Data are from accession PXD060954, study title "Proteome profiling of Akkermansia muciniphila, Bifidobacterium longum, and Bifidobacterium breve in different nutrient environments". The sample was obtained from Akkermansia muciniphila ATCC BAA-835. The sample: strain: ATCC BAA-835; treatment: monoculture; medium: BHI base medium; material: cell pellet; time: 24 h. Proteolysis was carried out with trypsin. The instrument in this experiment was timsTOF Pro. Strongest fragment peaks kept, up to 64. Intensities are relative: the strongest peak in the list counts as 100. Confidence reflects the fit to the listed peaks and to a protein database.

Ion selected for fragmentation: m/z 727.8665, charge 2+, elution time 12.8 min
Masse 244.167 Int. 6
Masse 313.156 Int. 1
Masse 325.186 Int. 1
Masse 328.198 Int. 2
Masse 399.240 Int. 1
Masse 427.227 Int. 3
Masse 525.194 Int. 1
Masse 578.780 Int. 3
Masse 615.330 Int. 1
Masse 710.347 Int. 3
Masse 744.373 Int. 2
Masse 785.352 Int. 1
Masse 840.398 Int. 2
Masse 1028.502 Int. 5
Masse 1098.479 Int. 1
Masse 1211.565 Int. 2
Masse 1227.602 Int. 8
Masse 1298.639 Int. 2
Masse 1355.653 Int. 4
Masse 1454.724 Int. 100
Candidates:
1) VGAAGAFHEEELPK (99%)
Chemical formula: C65H99N17O21
Theoretical neutral mass: 1453.7201 Da
Backbone bonds with an ion: 9 of 13
Taxon: Akkermansia muciniphila
Precursor neutral mass: 1453.718 Da
Order not shown by the fragments: G5-A6, F7-H8, P13-K14
Annotation: y2 244.17, b6 427.23, int HEEE 525.19, y10++ 578.78, y5 615.33, y6 744.37, b9 840.40, y8 1028.50, b11 1098.48, b12 1211.57, y11 1227.60, y12 1298.64, y13 1355.65, precursor 1454.72